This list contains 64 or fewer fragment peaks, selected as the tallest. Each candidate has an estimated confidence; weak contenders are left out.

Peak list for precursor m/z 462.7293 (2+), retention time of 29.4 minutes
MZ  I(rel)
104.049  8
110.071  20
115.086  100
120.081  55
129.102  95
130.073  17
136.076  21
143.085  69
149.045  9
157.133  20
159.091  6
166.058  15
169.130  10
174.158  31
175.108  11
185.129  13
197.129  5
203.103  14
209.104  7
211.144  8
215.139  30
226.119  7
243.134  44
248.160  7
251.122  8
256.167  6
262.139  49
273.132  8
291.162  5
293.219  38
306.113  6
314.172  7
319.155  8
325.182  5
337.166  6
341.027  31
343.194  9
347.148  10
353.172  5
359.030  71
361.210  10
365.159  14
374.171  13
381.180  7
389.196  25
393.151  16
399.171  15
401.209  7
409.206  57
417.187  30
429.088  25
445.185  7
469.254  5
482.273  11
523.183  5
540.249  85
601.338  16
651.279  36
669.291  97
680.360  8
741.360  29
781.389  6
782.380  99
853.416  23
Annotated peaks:
y2 +DK: 262.14
y3 +F: 409.21
y4 +M: 540.25
y5 +E: 669.29
y6 +L: 782.38
y7 +A: 853.42
b3 +AAL: 256.17
y1-H2O: 129.10
y5-H2O: 651.28
a2: 115.09
internal ALE: 314.17
internal EMFD: 523.18
immonium F: 120.08
Best candidate: AALEMFDK
Confidence in the match: high, 99%
Intensity explained: 46% | Measured neutral mass: 923.444 Da | Order taken from the database: D7-K8

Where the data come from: Proteolysis: trypsin.